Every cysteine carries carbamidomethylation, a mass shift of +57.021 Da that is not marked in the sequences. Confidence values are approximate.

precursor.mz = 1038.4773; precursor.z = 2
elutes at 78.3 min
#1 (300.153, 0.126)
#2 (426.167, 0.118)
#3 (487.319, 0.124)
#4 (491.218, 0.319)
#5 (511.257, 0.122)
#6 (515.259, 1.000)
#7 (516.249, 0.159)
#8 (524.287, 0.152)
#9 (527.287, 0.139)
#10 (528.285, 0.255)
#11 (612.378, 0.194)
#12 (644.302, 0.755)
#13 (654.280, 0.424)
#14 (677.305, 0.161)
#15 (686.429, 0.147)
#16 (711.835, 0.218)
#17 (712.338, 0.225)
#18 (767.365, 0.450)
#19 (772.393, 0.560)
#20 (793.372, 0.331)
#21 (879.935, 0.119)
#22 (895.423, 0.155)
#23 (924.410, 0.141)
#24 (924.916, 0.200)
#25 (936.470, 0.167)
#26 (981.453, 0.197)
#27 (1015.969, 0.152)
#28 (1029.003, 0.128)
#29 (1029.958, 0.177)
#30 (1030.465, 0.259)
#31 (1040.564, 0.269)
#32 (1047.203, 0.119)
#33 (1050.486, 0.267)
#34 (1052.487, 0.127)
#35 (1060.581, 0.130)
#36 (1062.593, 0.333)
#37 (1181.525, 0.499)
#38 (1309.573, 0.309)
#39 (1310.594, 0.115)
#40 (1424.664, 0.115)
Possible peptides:
1. DIFDYLQMDYKEPNER, probability 99%
Monoisotopic mass: 2074.9306 Da
Precursor error: +4.5 ppm
Share of listed intensity explained: 64%
Backbone bonds with an ion: 9 of 15
Observed mass: 2074.940 Da
Peaks accounted for:
| m/z | ion |
|---|---|
| 515.26 | y4 |
| 644.30 | y5 |
| 772.39 | y6 |
| 1050.49 | y8 |
| 1181.53 | y9 |
| 1309.57 | y10 |
| 711.84 | y11 2+ |
| 793.37 | y12 2+ |
| 924.41 | y14 2+ |
| 491.22 | b4 |
| 654.28 | b5 |
| 767.37 | b6 |
| 895.42 | b7 |
| 1029.96 | p-NH3 2+ |
| 426.17 | FDY internal |
| 712.34 | y11 2+ isotope |
| 924.92 | y14 2+ isotope |
| 1030.47 | p-NH3 2+ isotope |

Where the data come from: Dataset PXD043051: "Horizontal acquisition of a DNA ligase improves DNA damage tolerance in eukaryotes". Species sampled: Adineta vaga. Sample details: material: whole animal soluble protein extract. Peptides were generated by digestion with trypsin. Note that the instrument was timsTOF Pro.